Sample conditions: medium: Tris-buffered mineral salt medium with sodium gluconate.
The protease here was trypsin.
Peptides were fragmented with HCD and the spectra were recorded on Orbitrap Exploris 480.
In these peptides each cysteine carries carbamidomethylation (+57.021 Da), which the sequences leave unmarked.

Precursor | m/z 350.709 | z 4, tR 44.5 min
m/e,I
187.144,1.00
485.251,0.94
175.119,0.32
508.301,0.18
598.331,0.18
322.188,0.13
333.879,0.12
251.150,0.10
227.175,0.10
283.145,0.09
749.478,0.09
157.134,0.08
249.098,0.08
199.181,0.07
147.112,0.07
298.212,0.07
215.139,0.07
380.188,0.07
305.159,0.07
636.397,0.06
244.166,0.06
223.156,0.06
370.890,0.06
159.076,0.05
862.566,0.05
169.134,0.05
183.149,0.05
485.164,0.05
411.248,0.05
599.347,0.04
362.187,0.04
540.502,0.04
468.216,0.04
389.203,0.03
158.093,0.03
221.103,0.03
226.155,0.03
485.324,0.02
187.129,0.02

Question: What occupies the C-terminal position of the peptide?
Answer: That is arginine (R).

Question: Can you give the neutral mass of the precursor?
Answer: Neutral mass = 4 × (m/z − 1.00728) = 1398.807 Da.

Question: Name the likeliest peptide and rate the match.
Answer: SAIEHLLKPHVR
Match confidence: 99%

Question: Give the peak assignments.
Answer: 175.119 is y1, 508.301 is y4, 333.879 is y8³⁺, 749.478 is y6, 636.397 is y5, 244.166 is a3, 159.076 is b2, 862.566 is y7, 411.248 is y3, 158.093 is y1-NH3

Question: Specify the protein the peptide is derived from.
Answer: Pirin family protein (Rmet_0273, Q1LRR7), residues 2 to 13.

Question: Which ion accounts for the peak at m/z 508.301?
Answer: The identity of the m/z 508.301 peak is y4: the last 4 residues (PHVR), charge 1+.

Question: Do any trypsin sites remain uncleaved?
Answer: No site was missed.

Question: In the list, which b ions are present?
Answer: b2.